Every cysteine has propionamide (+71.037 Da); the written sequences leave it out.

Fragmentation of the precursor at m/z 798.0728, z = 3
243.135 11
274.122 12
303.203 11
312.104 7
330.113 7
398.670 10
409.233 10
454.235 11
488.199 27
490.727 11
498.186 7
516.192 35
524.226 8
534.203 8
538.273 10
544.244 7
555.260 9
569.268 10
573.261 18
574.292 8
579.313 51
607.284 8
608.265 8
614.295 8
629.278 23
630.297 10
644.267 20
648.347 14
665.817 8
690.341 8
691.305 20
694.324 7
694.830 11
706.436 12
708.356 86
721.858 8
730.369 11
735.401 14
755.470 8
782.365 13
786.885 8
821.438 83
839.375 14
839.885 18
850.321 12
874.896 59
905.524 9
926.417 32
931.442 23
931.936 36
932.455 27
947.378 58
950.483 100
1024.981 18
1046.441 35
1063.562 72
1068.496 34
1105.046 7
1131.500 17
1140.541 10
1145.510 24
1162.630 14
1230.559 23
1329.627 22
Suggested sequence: IAPPGNYDTSDVVLELEFEGVK, 90%
Mods: none | Theoretical neutral mass: 2391.1846 Da | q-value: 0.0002 | Source protein: V-type proton ATPase catalytic subunit A (ATP6V1A, P38606) | Position in protein: 179-200 | Organism: Homo sapiens | Precursor neutral mass: 2391.197 Da | Peptide ends: one end was not made by the enzyme | Order not fixed by the main ion series: I1-D11, F18-E19, G20-K22
Peak assignments: 303.203 -> y3 +GVK | 579.313 -> y5 +FE | 708.356 -> y6 +E | 821.438 -> y7 +L | 950.483 -> y8 +E | 1063.562 -> y9 +L | 1162.630 -> y10 +V | 1131.500 -> b11 | 1230.559 -> b12 +V | 1329.627 -> b13 +V | 690.341 -> y6-18 | 644.267 -> internal PPGNYD

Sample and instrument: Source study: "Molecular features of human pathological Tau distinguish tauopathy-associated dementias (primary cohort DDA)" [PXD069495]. Taxonomy: Homo sapiens. Peptides were generated by digestion with trypsin. Note that the instrument was timsTOF Pro.